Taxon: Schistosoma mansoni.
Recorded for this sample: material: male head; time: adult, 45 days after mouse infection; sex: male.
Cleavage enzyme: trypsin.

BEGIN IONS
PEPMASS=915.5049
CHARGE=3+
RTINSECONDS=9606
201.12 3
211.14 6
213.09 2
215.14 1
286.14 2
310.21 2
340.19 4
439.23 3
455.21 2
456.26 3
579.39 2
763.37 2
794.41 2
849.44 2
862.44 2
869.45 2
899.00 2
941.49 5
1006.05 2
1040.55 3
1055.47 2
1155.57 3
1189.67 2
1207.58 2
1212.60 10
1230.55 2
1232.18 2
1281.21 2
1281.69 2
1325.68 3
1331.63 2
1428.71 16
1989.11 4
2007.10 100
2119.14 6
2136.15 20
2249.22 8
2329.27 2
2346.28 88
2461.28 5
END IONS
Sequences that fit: {"IAVDPLEPLVLRPPVGSEVYGSPPSR": "fairly high"}
Modified residues: none; Elemental formula: C125H202N32O37; Theoretical neutral mass: 2743.4909 Da; Intensity explained: 85%; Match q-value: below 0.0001; Order not shown by the fragments: I1-V3, P8-L9, L11-R12, P13-E18, Y20-S22, P23-R26
What each peak is: 211.14 (internal PL), 213.09 (internal DP), 286.14 (internal AVD), 310.21 (internal PLV), 340.19 (internal PLE), 439.23 (y4-NH3), 455.21 (internal DPLE), 456.26 (y4), 579.39 (internal PLVLR), 763.37 (y7), 849.44 (y16^2), 862.44 (y8), 899.00 (y17^2), 1428.71 (y14), 1989.11 (y19-H2O), 2007.10 (y19), 2119.14 (y20-NH3), 2136.15 (y20), 2249.22 (y21), 2329.27 (y22-NH3), 2346.28 (y22), 2461.28 (y23)